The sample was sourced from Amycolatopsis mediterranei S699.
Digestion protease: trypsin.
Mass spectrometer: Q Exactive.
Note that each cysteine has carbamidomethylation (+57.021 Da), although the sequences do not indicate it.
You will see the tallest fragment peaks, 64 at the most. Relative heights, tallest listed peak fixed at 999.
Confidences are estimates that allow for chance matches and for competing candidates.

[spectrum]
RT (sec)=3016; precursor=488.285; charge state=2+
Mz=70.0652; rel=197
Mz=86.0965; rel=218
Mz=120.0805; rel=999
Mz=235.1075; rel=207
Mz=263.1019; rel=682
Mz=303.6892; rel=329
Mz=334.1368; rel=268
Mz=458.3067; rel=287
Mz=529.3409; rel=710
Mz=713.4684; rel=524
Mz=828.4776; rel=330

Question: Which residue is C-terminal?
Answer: R = arginine.

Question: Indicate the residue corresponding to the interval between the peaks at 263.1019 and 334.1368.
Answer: Spacing 71.0349 -> alanine (A), residue mass 71.0371.

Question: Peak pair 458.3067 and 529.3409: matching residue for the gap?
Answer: Here the gap is 71.0342, a match for alanine (A) with its residue mass of 71.0371.

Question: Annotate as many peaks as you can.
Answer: y(4) at 458.3067, y(5) +A at 529.3409, y(7) +AL at 713.4684, y(8) +D at 828.4776, b(2) +FD at 263.1019, b(3) +A at 334.1368, a(2) at 235.1075, imm L/I at 86.0965, imm F at 120.0805

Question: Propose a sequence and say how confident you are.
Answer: FDALAGLLR, confident, 99%

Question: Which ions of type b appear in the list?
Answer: b2 and b3.